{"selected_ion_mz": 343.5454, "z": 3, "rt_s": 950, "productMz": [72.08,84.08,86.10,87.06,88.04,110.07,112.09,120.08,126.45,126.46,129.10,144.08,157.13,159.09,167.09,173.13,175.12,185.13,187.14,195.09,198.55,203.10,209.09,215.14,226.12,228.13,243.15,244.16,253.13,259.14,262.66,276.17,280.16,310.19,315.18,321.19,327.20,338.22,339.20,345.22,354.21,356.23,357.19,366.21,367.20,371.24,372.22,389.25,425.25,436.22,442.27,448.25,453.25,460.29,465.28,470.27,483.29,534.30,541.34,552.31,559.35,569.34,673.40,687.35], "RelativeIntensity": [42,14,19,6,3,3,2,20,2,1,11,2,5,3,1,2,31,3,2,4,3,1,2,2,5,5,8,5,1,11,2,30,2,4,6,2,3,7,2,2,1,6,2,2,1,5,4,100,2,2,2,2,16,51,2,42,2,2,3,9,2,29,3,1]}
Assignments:
175.12: y(1)
276.17: y(2)
389.25: y(3)
460.29: y(4)
559.35: y(5)
673.40: y(6)
243.15: b(2)
356.23: b(3)
470.27: b(4)
569.34: b(5)
259.14: y(2)-17
371.24: y(3)-18
372.22: y(3)-17
442.27: y(4)-18
541.34: y(5)-18
226.12: b(2)-17
338.22: b(3)-18
339.20: b(3)-17
453.25: b(4)-17
552.31: b(5)-17
87.06: a(1)
157.13: internal-AL-28
185.13: internal-AL
187.14: internal-LT-28
215.14: internal-LT
228.13: internal-LN
327.20: internal-LNV
72.08: V immonium
84.08: K-17 immonium
86.10: L/I immonium
112.09: R-17 immonium
Assignment: NKLNVALTR
P(correct): 99%
Modifications: none
Monoisotopic mass: 1027.6138 Da
Precursor error: +0.5 ppm
Explained intensity: 82%
Cleavages seen: 7 of 8
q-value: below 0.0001
From protein: RNA helicase (SMACR_09221, A0A8S8ZEX8)
Protein positions: 868-876
Neutral mass: 1027.614 Da

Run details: This sample is of Sordaria macrospora origin. Experimental condition: strain: R19027 (wild type); genotype: wild type; genome: PRJNA391581; material: mycelium; time: 7 days; medium: BMM liquid medium; method: trypsin digestion, pH 8. The protein sample was treated with trypsin for digestion.